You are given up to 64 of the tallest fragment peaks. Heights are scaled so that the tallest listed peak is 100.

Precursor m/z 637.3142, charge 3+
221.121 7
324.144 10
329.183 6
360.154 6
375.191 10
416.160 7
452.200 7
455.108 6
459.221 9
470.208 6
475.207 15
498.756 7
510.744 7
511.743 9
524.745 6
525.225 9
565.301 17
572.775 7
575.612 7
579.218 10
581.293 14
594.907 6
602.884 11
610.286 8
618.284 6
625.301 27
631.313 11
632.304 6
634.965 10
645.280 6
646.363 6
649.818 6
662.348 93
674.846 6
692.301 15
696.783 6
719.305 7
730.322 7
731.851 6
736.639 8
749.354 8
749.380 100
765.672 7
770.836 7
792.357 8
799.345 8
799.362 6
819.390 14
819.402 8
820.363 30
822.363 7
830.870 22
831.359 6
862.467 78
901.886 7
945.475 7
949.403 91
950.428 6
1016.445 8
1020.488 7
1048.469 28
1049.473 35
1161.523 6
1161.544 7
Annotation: 565.301 -> y5 | 662.348 -> y6 +P | 749.380 -> y7 +S | 375.191 -> y7²⁺ | 862.467 -> y8 +L | 416.160 -> b3 +DYH | 579.218 -> b4 +Y | 692.301 -> b5 +I | 820.363 -> b6 +Q | 949.403 -> b7 +E | 475.207 -> b7²⁺ | 1048.469 -> b8 +V | 524.745 -> b8²⁺ | 1161.544 -> b9 +L | 581.293 -> b9²⁺ | 572.775 -> b9-NH3²⁺ | 631.313 -> parent-H2O³⁺ | 360.154 -> PDF internal | 459.221 -> PDFV internal | 1049.473 -> b8 iso1
ID: DYHYIQEVLSPDFVGK
Certainty: very high
Modifications: none; Molecular formula: C89H128N20O27; Theoretical neutral mass: 1908.9258 Da; Precursor mass error: -2.6 ppm; Bond coverage: 9 of 15; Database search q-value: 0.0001; Protein: Asparagine--tRNA ligase (NEF87_004514, A0ABY6I088); Species: Candidatus Lokiarchaeum; Measured neutral mass: 1908.921 Da

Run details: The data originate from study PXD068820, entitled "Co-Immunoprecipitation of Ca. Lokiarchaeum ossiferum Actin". The sample was obtained from Candidatus Lokiarchaeum ossiferum. The sample: material: formaldehyde-crosslinked cell lysate; treatment: anti-Lokiactin antibody pull-down; extract: immunoprecipitation, on-bead digest. The sample was digested using trypsin. The peptides were measured on timsTOF HT.